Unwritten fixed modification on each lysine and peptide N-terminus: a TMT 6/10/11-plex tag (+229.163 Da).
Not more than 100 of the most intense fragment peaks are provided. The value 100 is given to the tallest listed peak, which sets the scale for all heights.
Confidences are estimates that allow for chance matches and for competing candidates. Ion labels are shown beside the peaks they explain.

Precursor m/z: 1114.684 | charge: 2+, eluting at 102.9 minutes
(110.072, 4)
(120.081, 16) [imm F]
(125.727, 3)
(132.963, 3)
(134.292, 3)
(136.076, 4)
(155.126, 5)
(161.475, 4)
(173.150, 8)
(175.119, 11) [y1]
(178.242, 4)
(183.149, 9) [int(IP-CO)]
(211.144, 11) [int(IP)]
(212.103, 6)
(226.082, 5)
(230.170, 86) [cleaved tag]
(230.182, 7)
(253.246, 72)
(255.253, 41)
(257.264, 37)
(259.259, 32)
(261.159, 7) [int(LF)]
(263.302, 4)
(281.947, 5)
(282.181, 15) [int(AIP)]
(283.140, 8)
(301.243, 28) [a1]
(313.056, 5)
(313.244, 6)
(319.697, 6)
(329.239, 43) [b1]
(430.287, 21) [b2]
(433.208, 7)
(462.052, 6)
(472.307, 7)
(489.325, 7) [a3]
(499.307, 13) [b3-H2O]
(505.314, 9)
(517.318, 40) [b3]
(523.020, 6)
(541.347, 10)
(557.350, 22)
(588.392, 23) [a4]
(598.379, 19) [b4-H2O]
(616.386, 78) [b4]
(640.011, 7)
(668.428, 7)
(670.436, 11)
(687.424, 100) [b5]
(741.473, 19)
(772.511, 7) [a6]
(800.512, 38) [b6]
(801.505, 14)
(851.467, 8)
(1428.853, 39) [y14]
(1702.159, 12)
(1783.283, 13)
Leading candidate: VTSVAIPIALAGTSLFLIGR
Match confidence: 90%
Alternatives: nothing close
Share of listed intensity explained: 59% | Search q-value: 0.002 | Protein match: Uncharacterized protein (KIW84_057173, A0A9D4X2J3) | Residues: 37-56 | Precursor neutral mass: 2227.353 Da | Order taken from the database: P7-G19

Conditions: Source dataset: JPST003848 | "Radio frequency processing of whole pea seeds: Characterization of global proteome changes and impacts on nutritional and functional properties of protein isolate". organism=Lathyrus oleraceus subsp. oleraceus. Sample conditions: material: seed protein isolate. Digestion enzyme: trypsin. The instrument in this experiment was Q Exactive.